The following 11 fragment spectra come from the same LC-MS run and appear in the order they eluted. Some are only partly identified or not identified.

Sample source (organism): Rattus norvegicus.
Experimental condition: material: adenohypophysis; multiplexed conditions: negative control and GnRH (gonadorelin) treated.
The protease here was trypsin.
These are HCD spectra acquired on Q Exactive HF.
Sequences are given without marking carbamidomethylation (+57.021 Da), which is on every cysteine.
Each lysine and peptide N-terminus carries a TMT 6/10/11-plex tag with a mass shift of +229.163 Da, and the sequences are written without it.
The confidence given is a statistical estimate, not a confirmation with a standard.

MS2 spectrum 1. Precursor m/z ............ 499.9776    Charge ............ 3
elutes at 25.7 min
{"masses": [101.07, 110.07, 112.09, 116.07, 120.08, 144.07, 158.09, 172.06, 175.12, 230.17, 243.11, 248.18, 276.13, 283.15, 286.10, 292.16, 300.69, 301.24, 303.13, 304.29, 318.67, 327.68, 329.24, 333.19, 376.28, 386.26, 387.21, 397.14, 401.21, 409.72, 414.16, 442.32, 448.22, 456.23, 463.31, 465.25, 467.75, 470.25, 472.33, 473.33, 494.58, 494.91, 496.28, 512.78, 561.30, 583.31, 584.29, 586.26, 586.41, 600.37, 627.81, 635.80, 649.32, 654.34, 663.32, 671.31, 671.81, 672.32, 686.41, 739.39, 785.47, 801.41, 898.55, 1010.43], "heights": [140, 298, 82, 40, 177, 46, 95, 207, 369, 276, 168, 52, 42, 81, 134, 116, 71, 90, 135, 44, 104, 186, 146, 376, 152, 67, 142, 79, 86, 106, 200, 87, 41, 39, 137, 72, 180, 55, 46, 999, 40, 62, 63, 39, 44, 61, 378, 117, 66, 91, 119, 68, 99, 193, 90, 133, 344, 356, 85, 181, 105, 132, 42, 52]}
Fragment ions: 376.28 is y1 +K, 463.31 is y2 +S, 600.37 is y3 +H, 300.69 is y3++, 686.41 is b5, 785.47 is b6 +V, 898.55 is b7 +L, 101.07 is immonium Q, 110.07 is immonium H, 230.17 is intact tag
First choice: QLTGGVLHSK (90%)
Precursor mass error: +1.9 ppm | Organism: Rattus norvegicus

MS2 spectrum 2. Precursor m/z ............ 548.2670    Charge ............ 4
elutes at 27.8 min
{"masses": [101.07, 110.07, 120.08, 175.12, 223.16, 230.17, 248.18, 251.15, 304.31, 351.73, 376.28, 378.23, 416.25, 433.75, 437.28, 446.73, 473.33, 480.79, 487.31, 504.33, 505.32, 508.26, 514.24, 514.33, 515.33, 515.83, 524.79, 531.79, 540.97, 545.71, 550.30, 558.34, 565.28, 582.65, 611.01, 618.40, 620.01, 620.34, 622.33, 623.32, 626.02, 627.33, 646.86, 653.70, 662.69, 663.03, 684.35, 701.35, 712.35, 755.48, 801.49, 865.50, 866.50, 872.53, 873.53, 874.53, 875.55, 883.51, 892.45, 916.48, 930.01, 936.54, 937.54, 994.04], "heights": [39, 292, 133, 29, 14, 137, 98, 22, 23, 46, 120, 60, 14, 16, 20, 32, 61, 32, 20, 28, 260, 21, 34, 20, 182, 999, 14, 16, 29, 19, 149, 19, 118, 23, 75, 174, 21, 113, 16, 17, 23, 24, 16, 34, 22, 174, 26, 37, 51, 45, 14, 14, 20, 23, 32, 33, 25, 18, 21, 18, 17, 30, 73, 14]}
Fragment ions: 175.12 is y1 +R, 514.24 is y4 +HSD, 627.33 is y5 +L, 892.45 is y7 +HQ, 446.73 is y7++, 508.26 is b2 +DY, 565.28 is b3 +G, 712.35 is b4 +F, 684.35 is a4, 101.07 is immonium Q, 110.07 is immonium H, 120.08 is immonium F, 230.17 is intact tag
First choice: DYGFSQEEIHQLHSDR (90%)
Precursor mass error: +2.2 ppm | Organism: Rattus norvegicus

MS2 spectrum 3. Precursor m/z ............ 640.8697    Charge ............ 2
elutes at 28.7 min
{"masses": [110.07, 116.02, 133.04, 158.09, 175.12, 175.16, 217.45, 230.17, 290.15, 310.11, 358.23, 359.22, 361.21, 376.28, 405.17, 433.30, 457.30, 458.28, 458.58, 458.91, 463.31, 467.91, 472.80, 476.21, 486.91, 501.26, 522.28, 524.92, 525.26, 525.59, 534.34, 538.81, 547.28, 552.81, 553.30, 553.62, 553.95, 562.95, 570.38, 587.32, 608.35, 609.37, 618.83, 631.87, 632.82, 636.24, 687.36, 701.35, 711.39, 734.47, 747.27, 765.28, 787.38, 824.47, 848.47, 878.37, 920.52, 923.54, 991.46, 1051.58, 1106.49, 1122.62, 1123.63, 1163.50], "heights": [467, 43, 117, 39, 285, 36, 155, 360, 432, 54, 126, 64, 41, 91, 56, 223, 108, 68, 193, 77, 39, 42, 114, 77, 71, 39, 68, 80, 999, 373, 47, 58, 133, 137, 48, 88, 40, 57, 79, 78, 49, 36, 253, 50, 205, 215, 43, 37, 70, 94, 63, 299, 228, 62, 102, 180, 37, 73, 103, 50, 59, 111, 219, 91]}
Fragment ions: 376.28 is y1 +K, 463.31 is y2 +S, 534.34 is y3 +A, 734.47 is y5 +SL, 920.52 is y7 +AD, 361.21 is b1 +M, 547.28 is b3 +AD, 359.22 is y5-NH3++, 631.87 is prec-H2O++, 230.17 is intact tag
First choice: MADSLASK (90%)
Precursor mass error: +2.9 ppm | Organism: Rattus norvegicus
Looks chimeric with: QVLYDGK/2 at m/z 640.89, with 433.30 is y2, 457.30 is b2, 570.38 is b3, 711.39 is y4, 824.47 is y5, 848.47 is b5, 923.54 is y6

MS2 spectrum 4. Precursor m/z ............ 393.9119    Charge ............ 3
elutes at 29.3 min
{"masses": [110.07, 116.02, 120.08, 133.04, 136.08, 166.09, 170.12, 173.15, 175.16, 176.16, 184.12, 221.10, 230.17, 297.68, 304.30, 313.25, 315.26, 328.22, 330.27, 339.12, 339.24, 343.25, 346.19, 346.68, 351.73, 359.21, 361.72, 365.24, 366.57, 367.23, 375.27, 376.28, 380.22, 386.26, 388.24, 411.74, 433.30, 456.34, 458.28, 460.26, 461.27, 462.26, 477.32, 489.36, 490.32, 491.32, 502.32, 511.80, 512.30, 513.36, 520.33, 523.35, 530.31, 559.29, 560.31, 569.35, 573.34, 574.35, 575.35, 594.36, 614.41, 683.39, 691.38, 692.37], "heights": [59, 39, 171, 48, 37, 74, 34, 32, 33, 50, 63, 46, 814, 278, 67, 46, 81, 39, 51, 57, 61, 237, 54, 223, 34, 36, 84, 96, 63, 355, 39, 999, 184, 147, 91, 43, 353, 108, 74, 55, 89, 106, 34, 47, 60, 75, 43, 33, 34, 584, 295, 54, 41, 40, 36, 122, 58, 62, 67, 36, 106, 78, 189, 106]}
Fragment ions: 376.28 is y1 +K, 433.30 is y2 +G, 520.33 is y3 +S, 343.25 is b1 +L, 456.34 is b2 +L, 513.36 is b3 +G, 502.32 is y3-H2O, 315.26 is a1, 388.24 is prec-NH3+++, 230.17 is intact tag
First choice: LLGM[+15.9949]SGK (98%)
Precursor mass error: +3.4 ppm

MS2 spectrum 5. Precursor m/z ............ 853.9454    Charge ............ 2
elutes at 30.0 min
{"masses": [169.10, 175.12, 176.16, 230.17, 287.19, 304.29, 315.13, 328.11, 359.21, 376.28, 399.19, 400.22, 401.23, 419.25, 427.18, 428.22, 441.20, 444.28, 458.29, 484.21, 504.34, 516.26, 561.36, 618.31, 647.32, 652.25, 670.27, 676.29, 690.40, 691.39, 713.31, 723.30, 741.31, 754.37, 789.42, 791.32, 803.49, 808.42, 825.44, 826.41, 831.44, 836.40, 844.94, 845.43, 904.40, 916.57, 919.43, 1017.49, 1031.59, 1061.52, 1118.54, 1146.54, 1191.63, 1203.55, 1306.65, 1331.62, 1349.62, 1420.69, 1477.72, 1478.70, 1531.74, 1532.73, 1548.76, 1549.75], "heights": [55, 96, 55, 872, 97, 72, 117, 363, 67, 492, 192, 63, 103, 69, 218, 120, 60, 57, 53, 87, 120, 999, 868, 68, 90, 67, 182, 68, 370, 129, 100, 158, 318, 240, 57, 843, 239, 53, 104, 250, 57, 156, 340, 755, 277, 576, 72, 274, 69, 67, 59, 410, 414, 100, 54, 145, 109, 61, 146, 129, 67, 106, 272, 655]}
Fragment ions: 376.28 is y1 +K, 504.34 is y2 +Q, 561.36 is y3 +G, 690.40 is y4 +E, 803.49 is y5 +L, 916.57 is y6 +L, 1031.59 is y7 +D, 1191.63 is y8 +C, 1306.65 is y9 +D, 1420.69 is y10 +N, 287.19 is b1 +G, 401.23 is b2 +N, 516.26 is b3 +D, 676.29 is b4 +C, 791.32 is b5 +D, 904.40 is b6 +L, 1017.49 is b7 +L, 1146.54 is b8 +E, 1203.55 is b9 +G, 1331.62 is b10 +Q, 1118.54 is a8, 844.94 is prec-H2O++, 845.43 is prec-NH3++, 315.13 is int. EGQ, 428.22 is int. LEGQ, 230.17 is intact tag
First choice: GNDCDLLEGQK (99%)
Precursor mass error: +3.0 ppm | Organism: Rattus norvegicus

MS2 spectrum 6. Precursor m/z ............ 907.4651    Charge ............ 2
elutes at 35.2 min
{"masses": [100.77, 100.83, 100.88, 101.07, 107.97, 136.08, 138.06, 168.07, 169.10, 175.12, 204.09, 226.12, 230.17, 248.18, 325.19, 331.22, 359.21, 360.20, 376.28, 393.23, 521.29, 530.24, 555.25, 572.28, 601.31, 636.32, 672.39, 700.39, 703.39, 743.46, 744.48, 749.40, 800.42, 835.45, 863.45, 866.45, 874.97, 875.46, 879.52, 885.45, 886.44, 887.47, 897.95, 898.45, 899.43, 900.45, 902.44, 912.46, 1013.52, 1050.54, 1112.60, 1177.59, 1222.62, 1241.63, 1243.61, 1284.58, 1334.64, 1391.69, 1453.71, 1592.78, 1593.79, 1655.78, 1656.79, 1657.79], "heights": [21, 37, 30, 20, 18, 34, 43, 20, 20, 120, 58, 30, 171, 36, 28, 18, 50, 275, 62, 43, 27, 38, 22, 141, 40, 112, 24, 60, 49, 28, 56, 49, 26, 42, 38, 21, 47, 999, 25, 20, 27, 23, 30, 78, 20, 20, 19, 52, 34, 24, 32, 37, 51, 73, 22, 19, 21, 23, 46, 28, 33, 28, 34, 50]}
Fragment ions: 175.12 is y1 +R, 359.21 is b1 +E, 601.31 is b4 +GGQ, 700.39 is b5 +V, 863.45 is b6 +Y, 331.22 is a1, 672.39 is a5, 835.45 is a6, 875.46 is prec-CH4SO++, 898.45 is prec-H2O++, 101.07 is immonium Q, 136.08 is immonium Y, 230.17 is intact tag
First choice: EGGQVYGTM[+15.9949]GGMLIR (45%); else EGGQVYGTMGGM[+15.9949]LIR (40%)
Positional isomers that this scan does not fully resolve.
Organism: Rattus norvegicus

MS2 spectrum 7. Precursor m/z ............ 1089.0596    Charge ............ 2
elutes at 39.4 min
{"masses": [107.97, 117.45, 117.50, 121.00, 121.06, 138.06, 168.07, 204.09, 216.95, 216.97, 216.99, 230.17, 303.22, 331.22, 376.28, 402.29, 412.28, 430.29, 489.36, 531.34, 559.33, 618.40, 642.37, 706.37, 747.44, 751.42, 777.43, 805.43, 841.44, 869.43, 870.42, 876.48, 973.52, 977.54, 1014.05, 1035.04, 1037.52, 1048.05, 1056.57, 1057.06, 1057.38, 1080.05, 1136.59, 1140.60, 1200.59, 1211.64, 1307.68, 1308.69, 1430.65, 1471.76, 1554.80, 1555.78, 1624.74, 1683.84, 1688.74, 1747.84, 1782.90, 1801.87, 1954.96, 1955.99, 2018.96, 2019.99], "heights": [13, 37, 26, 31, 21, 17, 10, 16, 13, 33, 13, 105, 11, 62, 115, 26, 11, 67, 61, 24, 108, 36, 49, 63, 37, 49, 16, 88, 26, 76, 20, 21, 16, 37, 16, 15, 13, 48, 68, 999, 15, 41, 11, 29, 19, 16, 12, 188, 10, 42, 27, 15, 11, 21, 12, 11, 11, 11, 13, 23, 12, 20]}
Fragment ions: 376.28 is y1 +K, 489.36 is y2 +L, 618.40 is y3 +E, 747.44 is y4 +E, 876.48 is y5 +E, 977.54 is y6 +T, 1140.60 is y7 +Y, 1211.64 is y8 +A, 1308.69 is y9 +P, 1471.76 is y10 +Y, 1747.84 is y12 +EM[+15.9949], 331.22 is b1 +T, 430.29 is b2 +V, 559.33 is b3 +E, 706.37 is b4 +M[+15.9949], 869.43 is b5 +Y, 1037.52 is b7 +PA, 1200.59 is b8 +Y, 1430.65 is b10 +TE, 1688.74 is b12 +EE, 1801.87 is b13 +L, 1683.84 is y12-CH4SO, 1782.90 is y13-CH4SO, 412.28 is b2-H2O, 642.37 is b4-CH4SO, 805.43 is b5-CH4SO, 973.52 is b7-CH4SO, 1136.59 is b8-CH4SO, 303.22 is a1, 402.29 is a2, 531.34 is a3, 841.44 is a5, 1057.06 is prec-CH4SO++, 1080.05 is prec-H2O++, 230.17 is intact tag
First choice: TVEM[+15.9949]YPAYTEEELK (99%)
Precursor mass error: +1.4 ppm | Organism: Rattus norvegicus

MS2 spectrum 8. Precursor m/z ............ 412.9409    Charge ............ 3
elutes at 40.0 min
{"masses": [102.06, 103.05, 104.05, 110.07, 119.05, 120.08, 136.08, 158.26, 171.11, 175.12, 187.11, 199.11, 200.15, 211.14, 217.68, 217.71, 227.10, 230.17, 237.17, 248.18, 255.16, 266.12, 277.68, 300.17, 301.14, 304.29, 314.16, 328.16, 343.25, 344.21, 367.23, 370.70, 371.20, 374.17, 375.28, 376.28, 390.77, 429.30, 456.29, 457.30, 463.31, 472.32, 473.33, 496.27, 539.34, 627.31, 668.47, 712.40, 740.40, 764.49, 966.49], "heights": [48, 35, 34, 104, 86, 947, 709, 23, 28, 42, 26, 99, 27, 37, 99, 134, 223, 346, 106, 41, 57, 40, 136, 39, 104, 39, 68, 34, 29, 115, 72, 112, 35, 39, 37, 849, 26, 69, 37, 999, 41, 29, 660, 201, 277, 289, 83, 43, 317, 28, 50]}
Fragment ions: 376.28 is y1 +K, 473.33 is y2 +P, 237.17 is y2++, 344.21 is b1 +N, 457.30 is b2 +L, 764.49 is b5 +PPL, 429.30 is a2, 230.17 is intact tag
First choice: NLPPLPK (90%)
Precursor mass error: +0.1 ppm | Organism: Rattus norvegicus

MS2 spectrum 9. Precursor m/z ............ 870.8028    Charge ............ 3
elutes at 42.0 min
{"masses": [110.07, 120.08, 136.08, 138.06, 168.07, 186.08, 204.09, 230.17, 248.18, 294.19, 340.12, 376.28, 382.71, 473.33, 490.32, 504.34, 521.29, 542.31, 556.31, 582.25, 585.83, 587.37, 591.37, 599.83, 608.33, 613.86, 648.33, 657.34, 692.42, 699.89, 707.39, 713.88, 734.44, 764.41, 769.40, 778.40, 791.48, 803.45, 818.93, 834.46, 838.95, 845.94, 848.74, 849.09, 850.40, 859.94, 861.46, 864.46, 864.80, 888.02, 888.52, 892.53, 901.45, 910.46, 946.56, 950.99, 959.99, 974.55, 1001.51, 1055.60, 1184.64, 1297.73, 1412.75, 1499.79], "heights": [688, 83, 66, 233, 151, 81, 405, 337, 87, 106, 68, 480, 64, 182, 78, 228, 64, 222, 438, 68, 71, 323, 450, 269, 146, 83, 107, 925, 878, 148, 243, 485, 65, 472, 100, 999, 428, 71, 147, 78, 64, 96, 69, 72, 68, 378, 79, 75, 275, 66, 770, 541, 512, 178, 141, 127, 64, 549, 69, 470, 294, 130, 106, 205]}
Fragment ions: 376.28 is y1 +K, 504.34 is y2 +Q, 591.37 is y3 +S, 692.42 is y4 +T, 791.48 is y5 +V, 892.53 is y6 +T, 1055.60 is y7 +Y, 1184.64 is y8 +E, 1297.73 is y9 +L, 1412.75 is y10 +D, 1499.79 is y11 +S, 818.93 is y12++ +H, 521.29 is b3 +GAY, 608.33 is b4 +S, 707.39 is b5 +V, 764.41 is b6 +G, 974.55 is b8 +PL, 556.31 is b9++ +H, 599.83 is b10++ +S, 657.34 is b11++ +D, 713.88 is b12++ +L, 778.40 is b13++ +E, 859.94 is b14++ +Y, 910.46 is b15++ +T, 959.99 is b16++ +V, 648.33 is b11-H2O++, 769.40 is b13-H2O++, 901.45 is b15-H2O++, 950.99 is b16-H2O++, 1001.51 is b17-H2O++, 946.56 is a8, 864.80 is prec-H2O+++, 340.12 is int. HSD, 110.07 is immonium H, 136.08 is immonium Y, 230.17 is intact tag
First choice: GAYSVGPLHSDLEYTVTSQK (99%)
Precursor mass error: +4.7 ppm | Organism: Rattus norvegicus

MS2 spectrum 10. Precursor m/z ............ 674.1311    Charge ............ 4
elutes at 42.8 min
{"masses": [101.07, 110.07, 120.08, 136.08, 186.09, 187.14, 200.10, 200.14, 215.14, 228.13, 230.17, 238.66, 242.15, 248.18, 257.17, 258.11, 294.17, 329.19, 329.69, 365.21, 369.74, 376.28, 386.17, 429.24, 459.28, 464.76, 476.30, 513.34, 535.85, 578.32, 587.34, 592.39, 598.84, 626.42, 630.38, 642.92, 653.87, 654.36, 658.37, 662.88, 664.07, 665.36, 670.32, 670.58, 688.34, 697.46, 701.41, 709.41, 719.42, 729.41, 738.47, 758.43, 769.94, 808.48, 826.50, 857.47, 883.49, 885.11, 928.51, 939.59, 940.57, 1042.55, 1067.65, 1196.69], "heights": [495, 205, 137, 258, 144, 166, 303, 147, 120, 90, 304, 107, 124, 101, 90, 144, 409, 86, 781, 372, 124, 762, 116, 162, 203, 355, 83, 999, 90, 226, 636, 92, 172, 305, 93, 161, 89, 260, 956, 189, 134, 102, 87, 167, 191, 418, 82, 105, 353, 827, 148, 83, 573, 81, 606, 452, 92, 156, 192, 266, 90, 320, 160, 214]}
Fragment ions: 376.28 is y1 +K, 513.34 is y2 +H, 257.17 is y2++, 626.42 is y3 +I, 697.46 is y4 +A, 826.50 is y5 +E, 939.59 is y6 +I, 1067.65 is y7 +Q, 1196.69 is y8 +E, 598.84 is y8++, 662.88 is y9++ +Q, 719.42 is y10++ +L, 769.94 is y11++ +T, 459.28 is b2 +TQ, 587.34 is b3 +Q, 658.37 is b4 +A, 729.41 is b5 +A, 857.47 is b6 +Q, 928.51 is b7 +A, 1042.55 is b8 +N, 653.87 is y9-H2O++, 654.36 is y9-NH3++, 630.38 is a4, 701.41 is a5, 186.09 is int. AN, 187.14 is int. IT-CO, 200.10 is int. QA, 200.14 is int. NI-CO, 215.14 is int. IT, 228.13 is int. NI, 242.15 is int. LQ, 258.11 is int. QE, 329.19 is int. NIT, 386.17 is int. QEQ, 101.07 is immonium Q, 110.07 is immonium H, 230.17 is intact tag
First choice: TQQAAQANITLQEQIEAIHK (99%)
Precursor mass error: +1.5 ppm | Organism: Rattus norvegicus

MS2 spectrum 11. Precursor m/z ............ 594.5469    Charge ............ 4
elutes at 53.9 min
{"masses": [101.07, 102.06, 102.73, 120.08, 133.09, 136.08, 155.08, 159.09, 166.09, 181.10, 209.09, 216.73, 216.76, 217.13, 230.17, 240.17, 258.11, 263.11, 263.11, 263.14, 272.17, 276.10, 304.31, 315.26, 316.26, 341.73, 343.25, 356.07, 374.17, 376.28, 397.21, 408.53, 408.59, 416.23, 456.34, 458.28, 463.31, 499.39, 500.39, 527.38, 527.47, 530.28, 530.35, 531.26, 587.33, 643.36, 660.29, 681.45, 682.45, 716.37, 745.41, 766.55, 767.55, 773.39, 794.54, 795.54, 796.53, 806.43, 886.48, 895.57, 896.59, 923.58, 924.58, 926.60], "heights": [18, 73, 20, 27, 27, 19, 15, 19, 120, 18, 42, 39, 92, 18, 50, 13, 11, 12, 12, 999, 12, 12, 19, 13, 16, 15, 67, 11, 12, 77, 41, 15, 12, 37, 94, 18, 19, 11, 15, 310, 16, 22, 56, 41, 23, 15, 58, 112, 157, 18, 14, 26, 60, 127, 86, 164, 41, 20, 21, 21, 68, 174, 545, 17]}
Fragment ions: 272.17 is y2 +PR, 416.23 is y4 +GS, 531.26 is y5 +D, 660.29 is y6 +E, 458.28 is b2 +DL, 587.33 is b3 +E, 716.37 is b4 +E, 773.39 is b5 +G, 886.48 is b6 +I, 101.07 is immonium Q, 102.06 is immonium E, 230.17 is intact tag
First choice: DLEEGIQALM[+15.9949]QELEDGSPR (90%)
Precursor mass error: +2.5 ppm | Organism: Rattus norvegicus